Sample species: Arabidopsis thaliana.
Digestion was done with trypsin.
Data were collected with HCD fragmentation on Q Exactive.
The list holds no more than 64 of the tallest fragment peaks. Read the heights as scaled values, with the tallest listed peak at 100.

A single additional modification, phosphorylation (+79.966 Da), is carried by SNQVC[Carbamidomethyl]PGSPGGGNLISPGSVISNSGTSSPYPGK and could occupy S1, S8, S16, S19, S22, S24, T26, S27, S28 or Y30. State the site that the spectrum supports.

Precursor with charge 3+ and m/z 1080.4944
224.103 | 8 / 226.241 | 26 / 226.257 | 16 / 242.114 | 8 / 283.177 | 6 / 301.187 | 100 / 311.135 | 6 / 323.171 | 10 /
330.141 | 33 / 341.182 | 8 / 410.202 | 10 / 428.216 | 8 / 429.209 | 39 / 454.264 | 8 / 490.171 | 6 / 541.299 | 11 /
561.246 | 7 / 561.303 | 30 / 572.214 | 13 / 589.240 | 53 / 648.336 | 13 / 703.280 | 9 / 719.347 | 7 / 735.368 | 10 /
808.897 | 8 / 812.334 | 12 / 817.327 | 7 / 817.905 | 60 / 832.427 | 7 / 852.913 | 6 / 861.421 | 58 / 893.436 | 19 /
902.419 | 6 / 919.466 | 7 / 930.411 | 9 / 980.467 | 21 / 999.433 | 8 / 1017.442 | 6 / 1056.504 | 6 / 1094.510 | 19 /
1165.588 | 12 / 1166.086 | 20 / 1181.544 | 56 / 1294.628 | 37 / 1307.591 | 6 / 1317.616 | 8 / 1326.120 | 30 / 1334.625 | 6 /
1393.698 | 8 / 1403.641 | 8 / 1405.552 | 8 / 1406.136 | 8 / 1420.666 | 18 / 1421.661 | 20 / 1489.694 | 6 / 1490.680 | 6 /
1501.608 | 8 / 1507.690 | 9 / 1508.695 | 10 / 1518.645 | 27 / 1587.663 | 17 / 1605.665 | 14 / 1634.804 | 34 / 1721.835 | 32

b3 at 330.141, b4 at 429.209 and b5 at 589.240: consistent with S8, not with S1. The ion evidence from y18^2 at 861.421, b15 at 1518.645 and y18 at 1721.835 matches a modified S8 and not a modification on S16. The modification must be on S8, not on S19, to fit y17^2 at 817.905, y18^2 at 861.421 and y17 at 1634.804. SNQVC[Carbamidomethyl]PGS[Phospho]PGGGNLISPGSVISNSGTSSPYPGK, with S8 as the site.

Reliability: 0.99
Labelled peaks:
- 301.187: y3 +PGK
- 561.303: y5 +PY
- 648.336: y6 +S
- 735.368: y7 +S
- 893.436: y9 +GT
- 980.467: y10 +S
- 1094.510: y11 +N
- 1181.544: y12 +S
- 1294.628: y13 +I
- 1393.698: y14 +V
- 1634.804: y17 +PGS
- 817.905: y17^2
- 1721.835: y18 +S
- 861.421: y18^2
- 1165.588: y25^2
- 1326.120: y28^2 +PGS[Phospho]
- 1406.136: y29^2 +C[Carbamidomethyl]
- 330.141: b3 +SNQ
- 429.209: b4 +V
- 589.240: b5 +C[Carbamidomethyl]
- 1405.552: b14
- 1518.645: b15 +I
- 1605.665: b16 +S
- 283.177: y3-H2O
- 410.202: y8-NH3^2
- 808.897: y17-H2O^2
- 852.913: y18-NH3^2
- 1317.616: y28-NH3^2
- 572.214: b5-NH3
- 812.334: b8-H3PO4
- 1307.591: b14-H3PO4
- 1420.666: b15-H3PO4
- 1501.608: b15-NH3
- 1507.690: b16-H3PO4
- 1587.663: b16-H2O
- 561.246: a5
- 224.103: int. SPG-H2O
- 242.114: int. SPG
- 341.182: int. PGSV
- 454.264: int. PGSVI
- 541.299: int. PGSVIS
- 1166.086: y25^2 M+1
- 1421.661: b15-H3PO4 M+1
- 1508.695: b16-H3PO4 M+1